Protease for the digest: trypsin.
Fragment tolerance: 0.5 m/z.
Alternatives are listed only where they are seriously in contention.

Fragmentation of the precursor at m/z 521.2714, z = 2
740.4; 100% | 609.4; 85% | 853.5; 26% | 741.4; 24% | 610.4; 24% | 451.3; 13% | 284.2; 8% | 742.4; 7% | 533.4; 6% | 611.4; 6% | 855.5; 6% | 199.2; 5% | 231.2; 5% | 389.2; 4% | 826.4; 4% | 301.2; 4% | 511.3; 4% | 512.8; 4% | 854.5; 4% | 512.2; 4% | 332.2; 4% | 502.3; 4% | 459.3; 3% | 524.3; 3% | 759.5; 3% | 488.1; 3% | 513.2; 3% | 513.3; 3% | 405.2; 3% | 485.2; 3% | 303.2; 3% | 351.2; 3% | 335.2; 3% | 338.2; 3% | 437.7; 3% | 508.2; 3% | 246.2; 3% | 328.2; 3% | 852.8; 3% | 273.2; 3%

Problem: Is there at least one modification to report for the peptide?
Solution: No, none to report.

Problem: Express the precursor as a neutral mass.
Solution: A neutral mass of 1040.528 Da follows from (m/z − 1.00728) × 2.

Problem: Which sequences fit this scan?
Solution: STIMSALYR - 0.99

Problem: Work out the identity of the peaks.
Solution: 338.2 -> y2, 451.3 -> y3, 609.4 -> y5, 740.4 -> y6, 853.5 -> y7, 284.2 -> b3-H2O, 502.3 -> b5-H2O, 405.2 -> a4, 610.4 -> y5+i, 741.4 -> y6+i, 854.5 -> y7+i

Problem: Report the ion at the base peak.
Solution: At m/z 740.4: y6, corresponding to the last 6 residues (MSALYR), charge 1+.